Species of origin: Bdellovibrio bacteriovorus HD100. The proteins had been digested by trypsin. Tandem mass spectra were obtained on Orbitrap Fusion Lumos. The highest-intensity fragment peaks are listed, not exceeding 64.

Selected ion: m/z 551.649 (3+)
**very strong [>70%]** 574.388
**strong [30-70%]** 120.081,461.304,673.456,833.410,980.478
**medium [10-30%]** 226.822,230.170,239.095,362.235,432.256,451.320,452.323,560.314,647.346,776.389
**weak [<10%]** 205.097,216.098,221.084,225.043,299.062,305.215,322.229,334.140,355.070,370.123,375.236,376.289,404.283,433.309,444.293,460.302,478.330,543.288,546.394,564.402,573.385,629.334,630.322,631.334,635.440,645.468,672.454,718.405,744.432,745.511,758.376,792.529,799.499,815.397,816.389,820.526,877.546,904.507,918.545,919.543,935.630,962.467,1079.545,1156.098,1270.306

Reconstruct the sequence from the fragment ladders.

A neutral mass of 1651.925 Da follows from the precursor at m/z 551.649 with charge 3+.

y series (read from the C-terminus; start 19.018, water plus a proton):
y 375.236: +356.218 = an open gap
y 432.256: +57.020 = G
y 560.314: +128.058 = Q
y 647.346: +87.032 = S
y 776.389: +129.043 = E
y 833.410: +57.021 = G
y 980.478: +147.068 = F
y 1079.545: +99.067 = V
Gap between the last y ion and the whole peptide (MH+): 573.39 = possibly L/I + R, after taking off the terminal +304.21 (order not shown)

With a proton (1.007) as the starting point, the b ladder from the N-terminus reads:
b1 362.235: +361.228 = G with the terminal +304.21
b2 461.304: +99.069 = V
b3 574.388: +113.084 = L/I
b4 673.456: +99.068 = V
b5 820.526: +147.070 = F
b6 877.546: +57.020 = G

That gives [+304.2071]-GVLVFGESQG{356.218}; these steps do not settle the rest. Mass does not tell L from I, so L stands for either.

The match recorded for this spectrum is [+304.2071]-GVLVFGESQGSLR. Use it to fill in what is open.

356.218: SLR, 356.217 by calculation
Total: 1651.922 Da calculated, 1651.925 Da from the precursor.

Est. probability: 99%
Assigned peaks: b3 574.39, b2 461.30, b4 673.46, y8 833.41, F immonium 120.08, y9 980.48, y6 647.35, y4 432.26, y7 776.39, y5 560.31, b1 362.24, a2 433.31, a3 546.39, tag ion 305.22, int FG 205.10, y8-H2O 815.40, y10 1079.55, y5-NH3 543.29, y3 375.24, int SQ 216.10, b5 820.53, y8-NH3 816.39, int FGE 334.14, y9-H2O 962.47, y6-NH3 630.32, y7-H2O 758.38, b6 877.55, y6-H2O 629.33, a5 792.53